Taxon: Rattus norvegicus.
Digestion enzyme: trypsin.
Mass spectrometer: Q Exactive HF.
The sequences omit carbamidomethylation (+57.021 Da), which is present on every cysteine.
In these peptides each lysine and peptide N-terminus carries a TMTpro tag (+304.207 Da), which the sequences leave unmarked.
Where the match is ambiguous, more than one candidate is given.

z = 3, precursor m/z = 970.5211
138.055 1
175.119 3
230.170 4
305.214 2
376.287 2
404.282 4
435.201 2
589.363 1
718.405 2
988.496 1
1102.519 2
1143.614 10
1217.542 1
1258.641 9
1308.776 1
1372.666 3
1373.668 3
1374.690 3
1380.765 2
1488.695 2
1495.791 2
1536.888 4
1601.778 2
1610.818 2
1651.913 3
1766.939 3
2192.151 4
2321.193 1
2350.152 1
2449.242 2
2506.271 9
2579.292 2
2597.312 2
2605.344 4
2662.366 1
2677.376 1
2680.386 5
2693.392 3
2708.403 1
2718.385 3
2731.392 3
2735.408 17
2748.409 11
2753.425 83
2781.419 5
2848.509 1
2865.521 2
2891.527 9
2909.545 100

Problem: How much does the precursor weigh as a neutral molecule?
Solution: 2908.541 Da, found by subtracting 1.00728 from the m/z and multiplying the difference by 3.

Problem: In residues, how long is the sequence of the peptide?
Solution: Number of residues: 18.

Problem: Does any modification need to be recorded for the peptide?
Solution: No modification to report.

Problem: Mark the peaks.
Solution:
- y1 +R, 175.119
- y3 +ME, 435.201
- y6 +FKE, 1143.614
- y7 +D, 1258.641
- y8 +D, 1373.668
- y9 +D, 1488.695
- y10 +L, 1601.778
- y13 +GTK, 2192.151
- y14 +E, 2321.193
- y16 +GA, 2449.242
- y17 +G, 2506.271
- b1 +V, 404.282
- b4 +GGA, 589.363
- b5 +E, 718.405
- b8 +GTK, 1308.776
- b10 +LD, 1536.888
- b11 +D, 1651.913
- b12 +D, 1766.939
- a1, 376.287
- precursor, 2909.545
- tag ion, 305.214

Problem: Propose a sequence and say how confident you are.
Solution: VGGAEGTKLDDDFKEMER
ID confidence: very high, 99%

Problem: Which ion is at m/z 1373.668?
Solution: The peak at m/z 1373.668 is assigned to y8, which represents the last 8 residues (DDFKEMER), charge 1+.

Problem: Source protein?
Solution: Endophilin-A1 (Sh3gl2, O35179), residues 21 to 38.

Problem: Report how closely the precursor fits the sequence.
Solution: m/z calculated: 970.5213. Resulting error: -0.3 ppm.

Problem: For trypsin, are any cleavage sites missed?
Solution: Total missed: 2 (after K8 and K14).